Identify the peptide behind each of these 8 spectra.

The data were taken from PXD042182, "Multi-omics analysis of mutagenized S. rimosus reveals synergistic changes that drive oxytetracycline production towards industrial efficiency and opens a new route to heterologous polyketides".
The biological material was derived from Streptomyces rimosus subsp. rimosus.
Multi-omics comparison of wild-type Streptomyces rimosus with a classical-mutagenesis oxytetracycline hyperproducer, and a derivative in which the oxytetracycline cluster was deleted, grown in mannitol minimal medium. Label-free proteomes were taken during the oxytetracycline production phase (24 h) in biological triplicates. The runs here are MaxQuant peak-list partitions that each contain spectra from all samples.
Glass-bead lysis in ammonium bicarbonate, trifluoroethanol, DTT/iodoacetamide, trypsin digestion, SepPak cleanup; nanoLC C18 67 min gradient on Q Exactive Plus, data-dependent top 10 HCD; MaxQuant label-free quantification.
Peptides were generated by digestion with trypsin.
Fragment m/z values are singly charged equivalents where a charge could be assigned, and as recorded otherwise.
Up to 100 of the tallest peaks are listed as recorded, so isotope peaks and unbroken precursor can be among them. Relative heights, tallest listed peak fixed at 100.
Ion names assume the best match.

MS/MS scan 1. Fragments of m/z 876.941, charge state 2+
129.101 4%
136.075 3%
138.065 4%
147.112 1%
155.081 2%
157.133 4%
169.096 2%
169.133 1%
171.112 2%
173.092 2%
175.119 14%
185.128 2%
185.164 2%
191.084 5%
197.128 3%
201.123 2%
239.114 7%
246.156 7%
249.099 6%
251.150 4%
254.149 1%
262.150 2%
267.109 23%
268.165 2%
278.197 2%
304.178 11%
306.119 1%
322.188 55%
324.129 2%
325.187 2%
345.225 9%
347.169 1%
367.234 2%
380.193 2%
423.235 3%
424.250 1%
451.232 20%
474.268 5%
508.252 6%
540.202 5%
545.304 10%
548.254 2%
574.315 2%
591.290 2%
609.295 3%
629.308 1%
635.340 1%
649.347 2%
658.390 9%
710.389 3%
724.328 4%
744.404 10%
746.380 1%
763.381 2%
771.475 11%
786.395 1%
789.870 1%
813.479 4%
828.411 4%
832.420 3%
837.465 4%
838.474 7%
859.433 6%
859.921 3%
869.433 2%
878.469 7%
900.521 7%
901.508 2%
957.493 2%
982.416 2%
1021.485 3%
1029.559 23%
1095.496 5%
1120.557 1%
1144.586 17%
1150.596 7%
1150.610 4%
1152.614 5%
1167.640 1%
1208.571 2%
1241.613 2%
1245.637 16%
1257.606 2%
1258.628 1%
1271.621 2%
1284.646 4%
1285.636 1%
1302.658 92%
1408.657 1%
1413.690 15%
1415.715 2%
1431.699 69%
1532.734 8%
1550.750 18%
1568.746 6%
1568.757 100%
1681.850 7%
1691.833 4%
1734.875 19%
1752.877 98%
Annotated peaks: 175.119 -> y1; 246.156 -> y2; 345.225 -> y3; 474.268 -> y4; 545.304 -> y5; 658.390 -> y6; 771.475 -> y7; 900.521 -> y8; 1029.559 -> y9; 1144.586 -> y10; 1245.637 -> y11; 1302.658 -> y12; 1431.699 -> y13; 1568.757 -> y14; 1681.850 -> y15; 185.128 -> b2; 322.188 -> b3; 451.232 -> b4; 508.252 -> b5; 609.295 -> b6; 724.328 -> b7; 982.416 -> b9; 1095.496 -> b10; 548.254 -> b10++; 1208.571 -> b11; 1408.657 -> b13; 1284.646 -> y12-H2O; 1413.690 -> y13-H2O; 1550.750 -> y14-H2O; 832.420 -> y15-H2O++; 304.178 -> b3-H2O; 591.290 -> b6-H2O; 157.133 -> a2; 423.235 -> a4; 1752.877 -> p; 171.112 -> internal VA; 239.114 -> internal HE-CO; 249.099 -> internal HE-H2O; 251.150 -> internal LH; 267.109 -> internal HE; 306.119 -> internal HEG-H2O; 324.129 -> internal HEG; 380.193 -> internal LHE
Top candidate: ALHEGTDEELLAEVAR (confident)
Intensity explained: 79%; Bond coverage: 15 of 15; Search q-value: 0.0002

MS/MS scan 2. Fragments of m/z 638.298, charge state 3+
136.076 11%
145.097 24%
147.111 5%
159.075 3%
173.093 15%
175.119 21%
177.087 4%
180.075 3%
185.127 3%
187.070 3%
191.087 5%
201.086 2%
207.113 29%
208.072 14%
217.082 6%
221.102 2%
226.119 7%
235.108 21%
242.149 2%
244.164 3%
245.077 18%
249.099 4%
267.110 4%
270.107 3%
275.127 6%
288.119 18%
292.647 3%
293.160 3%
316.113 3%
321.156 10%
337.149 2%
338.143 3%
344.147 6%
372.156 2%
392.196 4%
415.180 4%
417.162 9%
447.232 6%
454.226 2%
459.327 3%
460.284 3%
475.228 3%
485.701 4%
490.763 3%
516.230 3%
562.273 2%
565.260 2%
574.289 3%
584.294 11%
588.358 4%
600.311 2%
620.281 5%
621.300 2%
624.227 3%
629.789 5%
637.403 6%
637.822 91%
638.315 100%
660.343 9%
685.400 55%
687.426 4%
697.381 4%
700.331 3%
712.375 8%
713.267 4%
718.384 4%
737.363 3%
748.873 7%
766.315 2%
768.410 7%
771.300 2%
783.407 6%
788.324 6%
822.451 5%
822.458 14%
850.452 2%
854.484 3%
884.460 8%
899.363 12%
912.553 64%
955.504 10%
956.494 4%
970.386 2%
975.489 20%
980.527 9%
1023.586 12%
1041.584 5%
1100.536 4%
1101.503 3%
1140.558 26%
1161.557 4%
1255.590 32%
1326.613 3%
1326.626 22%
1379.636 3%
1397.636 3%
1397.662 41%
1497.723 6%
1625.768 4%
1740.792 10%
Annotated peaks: 175.119 -> y1; 460.284 -> y4; 685.400 -> y6; 822.458 -> y7; 980.527 -> y9; 490.763 -> y9++; 1140.558 -> y10; 1255.590 -> y11; 1326.626 -> y12; 1397.662 -> y13; 748.873 -> y14++; 1625.768 -> y15; 1740.792 -> y16; 173.093 -> b2; 288.119 -> b3; 417.162 -> b4; 516.230 -> b5; 562.273 -> y10-NH3++; 1379.636 -> y13-H2O; 270.107 -> b3-H2O; 145.097 -> a2; 159.075 -> internal GT; 187.070 -> internal AD; 217.082 -> internal DE-CO; 226.119 -> internal PQ; 242.149 -> internal VAA; 245.077 -> internal DE; 316.113 -> internal ADE; 344.147 -> internal DEV; 415.180 -> internal ADEV
Top candidate: TADEVAADC[+57.0215]GTHPQATLR (confident)
Intensity explained: 37%; Bond coverage: 12 of 17; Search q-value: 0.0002

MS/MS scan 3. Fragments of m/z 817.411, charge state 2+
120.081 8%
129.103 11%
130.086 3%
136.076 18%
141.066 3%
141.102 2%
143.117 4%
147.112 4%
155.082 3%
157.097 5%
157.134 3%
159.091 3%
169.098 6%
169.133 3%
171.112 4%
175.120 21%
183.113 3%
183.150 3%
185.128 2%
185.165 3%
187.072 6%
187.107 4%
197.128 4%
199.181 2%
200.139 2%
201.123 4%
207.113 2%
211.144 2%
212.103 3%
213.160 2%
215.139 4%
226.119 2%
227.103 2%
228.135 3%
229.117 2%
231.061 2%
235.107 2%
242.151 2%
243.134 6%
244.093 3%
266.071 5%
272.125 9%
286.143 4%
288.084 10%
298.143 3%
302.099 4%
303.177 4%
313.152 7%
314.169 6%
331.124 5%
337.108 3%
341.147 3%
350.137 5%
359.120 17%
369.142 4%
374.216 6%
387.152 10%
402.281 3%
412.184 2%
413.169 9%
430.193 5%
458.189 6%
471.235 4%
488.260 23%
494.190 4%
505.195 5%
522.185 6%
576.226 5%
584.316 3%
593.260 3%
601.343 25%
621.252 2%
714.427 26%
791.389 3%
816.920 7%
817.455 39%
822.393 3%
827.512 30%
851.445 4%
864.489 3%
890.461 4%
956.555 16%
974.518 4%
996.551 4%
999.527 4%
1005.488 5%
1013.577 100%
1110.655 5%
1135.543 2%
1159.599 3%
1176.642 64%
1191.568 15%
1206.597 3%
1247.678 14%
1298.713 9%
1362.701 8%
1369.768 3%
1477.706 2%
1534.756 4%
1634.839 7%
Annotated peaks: 175.120 -> y1; 303.177 -> y2; 374.216 -> y3; 488.260 -> y4; 601.343 -> y5; 714.427 -> y6; 827.512 -> y7; 956.555 -> y8; 1013.577 -> y9; 1176.642 -> y10; 1247.678 -> y11; 1362.701 -> y12; 1534.756 -> y14; 157.097 -> b2; 272.125 -> b3; 387.152 -> b4; 458.189 -> b5; 621.252 -> b6; 471.235 -> y4-NH3; 584.316 -> y5-NH3; 996.551 -> y9-NH3; 369.142 -> b4-H2O; 129.103 -> a2; 430.193 -> a5; 593.260 -> a6; 187.072 -> internal DA; 200.139 -> internal LN-CO; 207.113 -> internal AY-CO; 215.139 -> internal EL-CO; 228.135 -> internal LN; 231.061 -> internal DD; 235.107 -> internal AY; 243.134 -> internal EL; 288.084 -> internal GDD; 302.099 -> internal DDA; 350.137 -> internal DAY; 359.120 -> internal GDDA; 136.076 -> imm. Y
Top candidate: VGDDAYGELLLNAQR (confident)
Intensity explained: 63%; Bond coverage: 14 of 14; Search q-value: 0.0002

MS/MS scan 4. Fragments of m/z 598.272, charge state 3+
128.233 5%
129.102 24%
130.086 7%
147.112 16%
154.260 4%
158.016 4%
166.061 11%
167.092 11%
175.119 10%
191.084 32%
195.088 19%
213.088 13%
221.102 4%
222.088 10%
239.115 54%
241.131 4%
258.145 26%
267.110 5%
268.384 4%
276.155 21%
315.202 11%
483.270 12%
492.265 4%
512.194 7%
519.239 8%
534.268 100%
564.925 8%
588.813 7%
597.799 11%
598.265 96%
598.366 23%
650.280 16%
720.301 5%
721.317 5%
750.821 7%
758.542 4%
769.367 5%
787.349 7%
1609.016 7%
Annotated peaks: 147.112 -> y1; 276.155 -> y2; 519.239 -> y5; 650.280 -> y6; 787.349 -> y7; 239.115 -> b2; 129.102 -> y1-H2O; 130.086 -> y1-NH3; 258.145 -> y2-H2O; 221.102 -> b2-H2O; 750.821 -> b15-NH3++
Top candidate: THNTTSGVAHHMAGDEK (probable)
Intensity explained: 30%; Bond coverage: 6 of 16; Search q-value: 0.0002

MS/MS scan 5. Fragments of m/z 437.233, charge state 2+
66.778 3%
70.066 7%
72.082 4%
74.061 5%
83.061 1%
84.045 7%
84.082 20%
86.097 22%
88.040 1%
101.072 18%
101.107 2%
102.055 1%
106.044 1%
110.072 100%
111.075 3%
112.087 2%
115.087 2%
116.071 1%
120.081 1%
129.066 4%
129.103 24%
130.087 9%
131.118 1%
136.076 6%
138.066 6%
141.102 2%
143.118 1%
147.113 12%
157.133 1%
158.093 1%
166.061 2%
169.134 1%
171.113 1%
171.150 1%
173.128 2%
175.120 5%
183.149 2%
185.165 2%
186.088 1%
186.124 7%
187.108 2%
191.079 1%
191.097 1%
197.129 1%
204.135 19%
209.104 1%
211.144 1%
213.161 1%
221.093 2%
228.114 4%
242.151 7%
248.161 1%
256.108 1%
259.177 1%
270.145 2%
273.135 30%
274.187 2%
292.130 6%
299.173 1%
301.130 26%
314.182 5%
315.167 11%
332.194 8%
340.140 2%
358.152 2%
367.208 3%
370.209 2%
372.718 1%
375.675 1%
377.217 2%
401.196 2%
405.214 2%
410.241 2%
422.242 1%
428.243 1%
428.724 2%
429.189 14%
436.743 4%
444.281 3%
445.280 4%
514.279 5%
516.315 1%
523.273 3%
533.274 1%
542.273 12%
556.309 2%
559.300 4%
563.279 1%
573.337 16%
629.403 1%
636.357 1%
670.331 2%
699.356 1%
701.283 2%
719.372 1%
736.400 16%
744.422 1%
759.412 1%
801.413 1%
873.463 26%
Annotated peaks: 147.113 -> y1; 204.135 -> y2; 332.194 -> y3; 445.280 -> y4; 516.315 -> y5; 573.337 -> y6; 736.400 -> y7; 301.130 -> b2; 358.152 -> b3; 429.189 -> b4; 542.273 -> b5; 670.331 -> b6; 129.103 -> y1-H2O; 130.087 -> y1-NH3; 186.124 -> y2-H2O; 187.108 -> y2-NH3; 314.182 -> y3-H2O; 315.167 -> y3-NH3; 556.309 -> y6-NH3; 719.372 -> y7-NH3; 340.140 -> b3-H2O; 273.135 -> a2; 401.196 -> a4; 514.279 -> a5; 428.724 -> p-NH3++; 873.463 -> p; 129.066 -> internal GA; 158.093 -> internal QG-CO; 186.088 -> internal QG; 221.093 -> internal YG; 242.151 -> internal LQ; 292.130 -> internal YGA; 299.173 -> internal LQG; 370.209 -> internal GALQ; 405.214 -> internal YGAL; 84.045 -> imm. Q-NH3; 84.082 -> imm. K-NH3; 86.097 -> imm. L/I; 101.072 -> imm. Q; 101.107 -> imm. K; 110.072 -> imm. H; 136.076 -> imm. Y; 111.075 -> imm. H iso1
Top candidate: HYGALQGK (confident)
Intensity explained: 82%; Bond coverage: 7 of 7; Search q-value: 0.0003

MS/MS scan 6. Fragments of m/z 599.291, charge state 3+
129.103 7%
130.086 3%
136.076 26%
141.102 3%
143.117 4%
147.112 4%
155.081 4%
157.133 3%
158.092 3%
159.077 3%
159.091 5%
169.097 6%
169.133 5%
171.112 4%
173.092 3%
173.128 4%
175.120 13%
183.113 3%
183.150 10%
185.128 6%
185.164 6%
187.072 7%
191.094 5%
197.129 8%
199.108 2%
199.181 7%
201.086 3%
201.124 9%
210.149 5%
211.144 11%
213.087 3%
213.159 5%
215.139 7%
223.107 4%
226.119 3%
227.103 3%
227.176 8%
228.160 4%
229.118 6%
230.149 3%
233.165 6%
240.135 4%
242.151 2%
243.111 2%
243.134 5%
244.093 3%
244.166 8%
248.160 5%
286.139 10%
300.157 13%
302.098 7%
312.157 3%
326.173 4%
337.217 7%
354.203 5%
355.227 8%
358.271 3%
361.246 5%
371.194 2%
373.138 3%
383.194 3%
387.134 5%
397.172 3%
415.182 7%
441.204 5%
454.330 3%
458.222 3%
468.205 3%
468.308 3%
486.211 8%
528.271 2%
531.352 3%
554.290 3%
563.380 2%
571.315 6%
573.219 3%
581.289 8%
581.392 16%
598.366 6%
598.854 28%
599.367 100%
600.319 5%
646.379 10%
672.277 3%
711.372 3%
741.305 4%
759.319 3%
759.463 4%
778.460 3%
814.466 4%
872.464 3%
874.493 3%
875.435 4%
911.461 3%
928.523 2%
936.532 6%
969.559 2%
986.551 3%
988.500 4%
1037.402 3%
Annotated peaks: 147.112 -> y1; 248.160 -> y2; 361.246 -> y3; 531.352 -> y5; 646.379 -> y6; 759.463 -> y7; 874.493 -> y8; 573.219 -> b4; 672.277 -> b5; 759.319 -> b6; 1037.402 -> b8; 129.103 -> y1-H2O; 130.086 -> y1-NH3; 230.149 -> y2-H2O; 554.290 -> y10-NH3++; 741.305 -> b6-H2O; 136.076 -> imm. Y; 159.091 -> imm. W
Top candidate: WPC[+57.0215]EVSYDLDAVLTK (confident)
Intensity explained: 16%; Bond coverage: 10 of 14; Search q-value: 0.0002

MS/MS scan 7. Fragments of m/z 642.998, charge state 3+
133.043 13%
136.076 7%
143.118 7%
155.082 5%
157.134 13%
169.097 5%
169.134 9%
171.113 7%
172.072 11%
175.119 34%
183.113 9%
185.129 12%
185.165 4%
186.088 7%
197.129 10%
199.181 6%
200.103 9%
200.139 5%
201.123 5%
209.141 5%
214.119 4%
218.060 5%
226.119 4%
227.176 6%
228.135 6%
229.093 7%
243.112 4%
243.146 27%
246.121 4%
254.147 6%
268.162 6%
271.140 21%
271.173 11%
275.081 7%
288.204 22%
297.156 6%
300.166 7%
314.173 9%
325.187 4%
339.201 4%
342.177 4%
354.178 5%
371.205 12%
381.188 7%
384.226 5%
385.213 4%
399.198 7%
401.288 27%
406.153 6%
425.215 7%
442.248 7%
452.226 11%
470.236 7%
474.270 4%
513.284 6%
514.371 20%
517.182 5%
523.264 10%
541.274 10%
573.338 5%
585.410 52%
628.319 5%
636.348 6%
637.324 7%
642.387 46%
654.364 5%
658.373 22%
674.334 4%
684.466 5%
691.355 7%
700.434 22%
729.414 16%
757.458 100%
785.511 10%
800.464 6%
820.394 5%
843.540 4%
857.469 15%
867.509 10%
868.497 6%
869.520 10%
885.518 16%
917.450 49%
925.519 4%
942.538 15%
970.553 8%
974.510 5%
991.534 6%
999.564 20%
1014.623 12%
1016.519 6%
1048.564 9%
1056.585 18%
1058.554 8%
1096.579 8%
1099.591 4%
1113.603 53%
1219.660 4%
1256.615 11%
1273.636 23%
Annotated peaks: 175.119 -> y1; 288.204 -> y2; 401.288 -> y3; 514.371 -> y4; 585.410 -> y5; 700.434 -> y6; 757.458 -> y7; 885.518 -> y8; 942.538 -> y9; 999.564 -> y10; 1056.585 -> y11; 1113.603 -> y12; 1273.636 -> y13; 637.324 -> y13++; 172.072 -> b3; 271.140 -> b4; 399.198 -> b6; 470.236 -> b7; 541.274 -> b8; 654.364 -> b9; 867.509 -> y8-H2O; 868.497 -> y8-NH3; 925.519 -> y9-NH3; 1096.579 -> y12-NH3; 1256.615 -> y13-NH3; 628.319 -> y13-H2O++; 381.188 -> b6-H2O; 452.226 -> b7-H2O; 523.264 -> b8-H2O; 636.348 -> b9-H2O; 243.146 -> a4; 371.205 -> a6; 157.134 -> internal AL-CO; 185.129 -> internal AL; 186.088 -> internal GQ; 199.181 -> internal LI-CO; 200.103 -> internal GAA; 214.119 -> internal GGV; 218.060 -> internal C[+57.0215]G; 227.176 -> internal LI; 228.135 -> internal VGA; 229.093 -> internal GGGG; 243.112 -> internal GGQ; 275.081 -> internal C[+57.0215]GG; 133.043 -> imm. C(cam)
Top candidate: GGGVGAAALC[+57.0215]GGGGQGDALIIR (confident)
Intensity explained: 61%; Bond coverage: 18 of 21; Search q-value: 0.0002

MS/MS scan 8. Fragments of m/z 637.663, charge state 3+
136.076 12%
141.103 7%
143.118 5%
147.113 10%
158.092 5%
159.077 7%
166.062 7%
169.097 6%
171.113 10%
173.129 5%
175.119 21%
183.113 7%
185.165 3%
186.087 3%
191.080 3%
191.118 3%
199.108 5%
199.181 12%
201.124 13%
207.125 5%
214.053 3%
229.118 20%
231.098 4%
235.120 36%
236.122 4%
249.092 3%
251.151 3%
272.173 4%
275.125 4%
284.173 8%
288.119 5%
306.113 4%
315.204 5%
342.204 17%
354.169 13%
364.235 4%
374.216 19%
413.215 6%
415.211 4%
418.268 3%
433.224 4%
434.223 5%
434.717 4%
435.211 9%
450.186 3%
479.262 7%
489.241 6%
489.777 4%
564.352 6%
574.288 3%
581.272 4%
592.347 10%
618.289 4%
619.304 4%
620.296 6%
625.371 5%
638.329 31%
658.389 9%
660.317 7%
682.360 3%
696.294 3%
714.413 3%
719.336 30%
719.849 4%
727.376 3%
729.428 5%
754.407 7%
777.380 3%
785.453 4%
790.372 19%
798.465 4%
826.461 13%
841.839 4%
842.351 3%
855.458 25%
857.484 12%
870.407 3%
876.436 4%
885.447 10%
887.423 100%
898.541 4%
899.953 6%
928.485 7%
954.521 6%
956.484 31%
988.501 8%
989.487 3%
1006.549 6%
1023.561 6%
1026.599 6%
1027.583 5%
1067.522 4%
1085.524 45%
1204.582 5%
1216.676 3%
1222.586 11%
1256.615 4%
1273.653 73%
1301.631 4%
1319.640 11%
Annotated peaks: 175.119 -> y1; 374.216 -> y3; 489.241 -> y4; 618.289 -> y5; 719.336 -> y6; 790.372 -> y7; 887.423 -> y8; 1085.524 -> y10; 1222.586 -> y11; 1319.640 -> y12; 660.317 -> y12++; 229.118 -> b2; 342.204 -> b3; 592.347 -> b5; 826.461 -> b7; 158.092 -> y1-NH3; 870.407 -> y8-NH3; 435.211 -> y8-H2O++; 1067.522 -> y10-H2O; 1204.582 -> y11-H2O; 1301.631 -> y12-H2O; 719.849 -> y13-H2O++; 1006.549 -> b9-H2O; 201.124 -> a2; 564.352 -> a5; 798.465 -> a7; 141.103 -> internal PA-CO; 169.097 -> internal PA; 171.113 -> internal PT-CO; 199.108 -> internal PT; 207.125 -> internal HP-CO; 231.098 -> internal TE; 235.120 -> internal HP; 251.151 -> internal IH; 364.235 -> internal LIH; 433.224 -> internal PHPT; 479.262 -> internal DLIH; 236.122 -> internal HP iso1
Top candidate: LDLIHPHPTPATEDAQR (confident)
Intensity explained: 51%; Bond coverage: 12 of 16; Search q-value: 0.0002